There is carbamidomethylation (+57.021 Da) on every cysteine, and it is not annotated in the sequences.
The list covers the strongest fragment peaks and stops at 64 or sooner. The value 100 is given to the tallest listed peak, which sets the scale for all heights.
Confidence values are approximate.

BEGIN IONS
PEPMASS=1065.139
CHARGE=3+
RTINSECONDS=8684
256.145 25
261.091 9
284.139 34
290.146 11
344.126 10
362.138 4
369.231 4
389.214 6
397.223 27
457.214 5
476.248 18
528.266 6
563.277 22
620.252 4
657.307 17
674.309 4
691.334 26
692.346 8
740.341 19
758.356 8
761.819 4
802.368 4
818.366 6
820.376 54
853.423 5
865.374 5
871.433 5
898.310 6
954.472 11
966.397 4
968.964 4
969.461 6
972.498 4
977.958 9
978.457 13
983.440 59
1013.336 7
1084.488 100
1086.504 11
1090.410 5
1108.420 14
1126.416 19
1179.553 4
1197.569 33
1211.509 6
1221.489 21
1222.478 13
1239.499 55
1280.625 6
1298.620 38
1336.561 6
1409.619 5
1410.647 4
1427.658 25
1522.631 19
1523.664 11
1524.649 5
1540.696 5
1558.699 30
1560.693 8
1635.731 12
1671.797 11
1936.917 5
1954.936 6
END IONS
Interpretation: GMGESCFEDLLPWLMETLTYEQSSVDR
P(correct): 99%
Modified residues: only the fixed ones
Theoretical neutral mass: 3192.4090 Da
Intensity explained: 85%
Bond coverage: 18 of 26
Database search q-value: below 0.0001
Fragment ions:
y2 290.15
y3 389.21
y4 476.25
y5 563.28
y6 691.33
y7 820.38
y8 983.44
y9 1084.49
y10 1197.57
y11 1298.62
y12 1427.66
y13 1558.70
y14 1671.80
y16 1954.94
y16^2 977.96
b8 898.31
b9 1013.34
b10 1126.42
b11 1239.50
b12 1336.56
b13 1522.63
b14 1635.73
y6-NH3 674.31
y7-H2O 802.37
y10-H2O 1179.55
y11-H2O 1280.63
y12-NH3 1410.65
y13-H2O 1540.70
y16-H2O 1936.92
y16-H2O^2 968.96
y16-NH3^2 969.46
b10-H2O 1108.42
b11-H2O 1221.49
a11 1211.51
internal PW-CO 256.15
internal ME 261.09
internal PW 284.14
internal MET-H2O 344.13
internal MET 362.14
internal LPW 397.22
internal PWLM 528.27
internal PWLME 657.31
internal PWLMET 758.36
y16^2 M+1 978.46

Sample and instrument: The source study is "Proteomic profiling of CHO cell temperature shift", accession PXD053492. Organism of origin: Cricetulus griseus. Cells were lysed in RIPA buffer with sonication, then digested with trypsin by semi-automated SP3. Peptides were separated by nano C18 reversed-phase LC with a 150 min gradient and analysed by Orbitrap DDA (top 20 HCD) in positive mode. Sample conditions: strain: CHO-K1 (monoclonal antibody producing); material: cells; medium: SFM-II; treatment: 37 °C (no shift). Digestion of the proteins employed trypsin. Spectra were acquired by HCD fragmentation; the instrument was Orbitrap Eclipse.